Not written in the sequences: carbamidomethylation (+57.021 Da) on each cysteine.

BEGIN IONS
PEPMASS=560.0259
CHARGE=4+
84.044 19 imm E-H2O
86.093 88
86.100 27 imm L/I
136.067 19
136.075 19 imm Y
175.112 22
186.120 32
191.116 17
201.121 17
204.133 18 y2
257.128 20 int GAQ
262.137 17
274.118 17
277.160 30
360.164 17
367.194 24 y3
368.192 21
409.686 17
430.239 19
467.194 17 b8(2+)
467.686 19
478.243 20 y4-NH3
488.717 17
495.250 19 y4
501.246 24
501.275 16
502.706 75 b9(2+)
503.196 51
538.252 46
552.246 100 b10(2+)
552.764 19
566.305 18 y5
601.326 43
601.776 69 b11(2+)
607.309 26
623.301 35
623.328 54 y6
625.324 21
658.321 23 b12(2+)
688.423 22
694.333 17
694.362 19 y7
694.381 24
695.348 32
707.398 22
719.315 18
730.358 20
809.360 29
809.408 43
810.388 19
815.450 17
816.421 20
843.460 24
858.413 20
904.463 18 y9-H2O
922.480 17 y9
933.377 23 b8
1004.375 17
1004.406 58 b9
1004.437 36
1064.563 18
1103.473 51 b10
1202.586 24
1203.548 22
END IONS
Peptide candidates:
1. DGHHHYEGAVVILDAGAQYGK, 0.90
PTMs: none
Formula: C99H145N29O31
Precursor error: +3.7 ppm
Matched intensity: 39%
Bonds covered: 11 of 20
Protein's organism: Homo sapiens
Order not fixed by the main ion series: D1-G8, L13-D14, G20-K21

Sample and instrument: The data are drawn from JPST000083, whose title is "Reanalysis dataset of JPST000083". Organism of origin: Homo sapiens. Sample conditions: strain: 414C2 induced pluripotent stem cell line; material: cells. Digested with trypsin. The instrument in this experiment was TripleTOF 5600.